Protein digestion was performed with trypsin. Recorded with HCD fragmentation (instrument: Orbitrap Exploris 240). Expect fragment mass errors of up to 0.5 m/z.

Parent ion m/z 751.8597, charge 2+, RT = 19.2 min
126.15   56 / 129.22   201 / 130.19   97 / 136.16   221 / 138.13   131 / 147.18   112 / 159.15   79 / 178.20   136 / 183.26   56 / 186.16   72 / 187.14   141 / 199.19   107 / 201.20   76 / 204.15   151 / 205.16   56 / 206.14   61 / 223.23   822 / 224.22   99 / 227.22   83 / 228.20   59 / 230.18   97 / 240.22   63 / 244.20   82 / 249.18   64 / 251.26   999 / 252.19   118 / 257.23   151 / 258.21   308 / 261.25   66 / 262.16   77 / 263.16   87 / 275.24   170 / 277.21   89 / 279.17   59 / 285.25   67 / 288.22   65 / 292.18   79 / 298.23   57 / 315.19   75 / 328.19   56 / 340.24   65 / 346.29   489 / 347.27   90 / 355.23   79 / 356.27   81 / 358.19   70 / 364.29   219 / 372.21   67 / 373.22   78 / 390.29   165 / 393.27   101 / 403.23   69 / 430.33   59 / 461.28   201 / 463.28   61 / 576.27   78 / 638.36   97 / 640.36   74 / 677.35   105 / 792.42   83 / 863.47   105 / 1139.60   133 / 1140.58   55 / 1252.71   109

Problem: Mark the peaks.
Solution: {"y1": 147.18, "y2": 275.24, "y3": 390.29, "y4": 461.28, "y5": 576.27, "y6": 677.35, "y7": 792.42, "y8": 863.47, "y10": 1139.60, "y11": 1252.71, "b2": 251.26, "b3": 364.29, "b5": 640.36, "b6^2": 356.27, "y1-18": 129.22, "y2-18": 257.23, "y2-17": 258.21, "y3-18": 372.21, "y3-17": 373.22, "b3-18": 346.29, "a2": 223.23, "y10+i": 1140.58}

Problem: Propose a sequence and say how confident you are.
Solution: HLIFEADTDADQK (confidence 99%)

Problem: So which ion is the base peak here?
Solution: The peak at m/z 251.26 belongs to b2, i.e. the first 2 residues (HL), charge 1+.